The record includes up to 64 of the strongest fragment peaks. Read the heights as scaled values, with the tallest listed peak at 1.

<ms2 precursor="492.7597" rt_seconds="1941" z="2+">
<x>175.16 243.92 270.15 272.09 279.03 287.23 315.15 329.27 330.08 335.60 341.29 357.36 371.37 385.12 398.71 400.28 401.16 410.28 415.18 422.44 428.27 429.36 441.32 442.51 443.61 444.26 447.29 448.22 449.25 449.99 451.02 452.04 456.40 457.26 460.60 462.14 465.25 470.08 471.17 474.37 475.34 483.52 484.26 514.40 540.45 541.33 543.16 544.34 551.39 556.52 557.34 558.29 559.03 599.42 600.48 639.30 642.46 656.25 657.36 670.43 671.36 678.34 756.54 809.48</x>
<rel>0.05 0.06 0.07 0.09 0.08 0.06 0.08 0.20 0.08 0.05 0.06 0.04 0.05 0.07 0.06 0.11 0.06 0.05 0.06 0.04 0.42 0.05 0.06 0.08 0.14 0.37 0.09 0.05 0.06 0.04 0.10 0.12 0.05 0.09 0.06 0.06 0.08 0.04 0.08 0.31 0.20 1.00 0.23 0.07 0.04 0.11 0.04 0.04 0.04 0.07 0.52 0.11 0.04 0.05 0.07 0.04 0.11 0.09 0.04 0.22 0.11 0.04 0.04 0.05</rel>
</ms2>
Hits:
  AGDALIDGPR	99%
Calculated mass: 983.5036 Da; Matched intensity: 53%; Protein match: DNA-directed RNA polymerase subunit beta' (rpoC, A0A4Q0T5L3); Location: 1190-1199; Measured neutral mass: 983.505 Da; Order not fixed by the main ion series: G2-A4
Ions assigned: y1 at 175.16 | y2 at 272.09 | a4 at 287.23 | b4 at 315.15 | y3 at 329.27 | a5 at 400.28 | b5-H2O at 410.28 | b5 at 428.27 | b5+i at 429.36 | y4 at 444.26 | y9(2+) at 457.26 | precursor-H2O(2+) at 483.52 | b6 at 541.33 | y5 at 557.34 | y5+i at 558.29 | b7 at 656.25 | b7+i at 657.36 | y6 at 670.43 | y6+i at 671.36

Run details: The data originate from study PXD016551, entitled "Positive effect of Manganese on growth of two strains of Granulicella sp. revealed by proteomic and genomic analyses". The sample was taken from Granulicella sp. Digestion was done with trypsin. Instrument: LTQ Orbitrap Velos; fragmentation: CID. Fragments were measured at unit resolution, so match them within 0.5 m/z.